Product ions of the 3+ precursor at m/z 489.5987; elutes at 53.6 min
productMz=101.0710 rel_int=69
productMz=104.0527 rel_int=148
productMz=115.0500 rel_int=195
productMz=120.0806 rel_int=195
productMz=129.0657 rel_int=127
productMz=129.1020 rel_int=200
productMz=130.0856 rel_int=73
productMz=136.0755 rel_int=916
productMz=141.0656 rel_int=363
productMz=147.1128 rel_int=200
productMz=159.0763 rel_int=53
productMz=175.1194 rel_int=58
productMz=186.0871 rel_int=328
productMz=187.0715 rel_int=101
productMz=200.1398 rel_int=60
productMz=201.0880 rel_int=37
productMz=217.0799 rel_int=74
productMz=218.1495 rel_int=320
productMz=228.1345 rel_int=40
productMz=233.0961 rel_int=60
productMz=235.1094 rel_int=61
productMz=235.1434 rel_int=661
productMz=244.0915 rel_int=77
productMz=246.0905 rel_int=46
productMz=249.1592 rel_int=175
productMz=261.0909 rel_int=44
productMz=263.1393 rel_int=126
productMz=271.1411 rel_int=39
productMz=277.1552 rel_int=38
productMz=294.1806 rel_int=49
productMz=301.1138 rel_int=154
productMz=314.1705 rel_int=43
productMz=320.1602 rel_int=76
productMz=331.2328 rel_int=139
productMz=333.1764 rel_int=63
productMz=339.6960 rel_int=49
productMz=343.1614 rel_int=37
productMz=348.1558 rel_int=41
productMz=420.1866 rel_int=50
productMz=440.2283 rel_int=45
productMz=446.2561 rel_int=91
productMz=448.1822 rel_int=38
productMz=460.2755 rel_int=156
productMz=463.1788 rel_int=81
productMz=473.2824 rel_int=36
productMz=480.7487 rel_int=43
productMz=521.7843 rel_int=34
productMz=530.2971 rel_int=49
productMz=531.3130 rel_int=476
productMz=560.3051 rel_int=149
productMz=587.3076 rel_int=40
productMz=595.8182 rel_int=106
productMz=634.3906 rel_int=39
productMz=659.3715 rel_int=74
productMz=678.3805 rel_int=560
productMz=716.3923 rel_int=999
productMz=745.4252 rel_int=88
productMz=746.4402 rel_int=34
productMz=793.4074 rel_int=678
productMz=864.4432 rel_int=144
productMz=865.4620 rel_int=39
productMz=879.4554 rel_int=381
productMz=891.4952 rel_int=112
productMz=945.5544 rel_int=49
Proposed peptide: YLMNSLNQSLKR [90%]
Molecular formula: C63H107N19O19S; Matched intensity: 18%; Stretches of unproven order: Y1-L2, S5-L6, N7-K11
Peak annotations: y_1 at 175.1194, y_6 at 745.4252, y_8 at 945.5544, y_8++ at 473.2824, y_9++ at 530.2971, y_10++ at 595.8182, b_2 at 277.1552, y_3-NH3++ at 200.1398, y_9-NH3++ at 521.7843, y_10-NH3++ at 587.3076, a_2 at 249.1592, imm. Q at 101.0710, imm. M at 104.0527, imm. Y at 136.0755
Another precursor seems to contribute: GGADFAEIAK/2 at m/z 489.75, with b_2 at 115.0500, y_1 at 147.1128, b_3 at 186.0871, y_2 at 218.1495, b_4 at 301.1138, y_3 at 331.2328, b_5 at 448.1822, y_4 at 460.2755, y_5 at 531.3130, y_6 at 678.3805, y_7 at 793.4074, y_8 at 864.4432

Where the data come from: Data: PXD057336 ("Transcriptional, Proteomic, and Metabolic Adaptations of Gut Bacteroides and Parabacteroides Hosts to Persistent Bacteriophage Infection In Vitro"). The protease used was trypsin. For these measurements the instrument was Orbitrap Exploris 480 and fragmentation was done by HCD.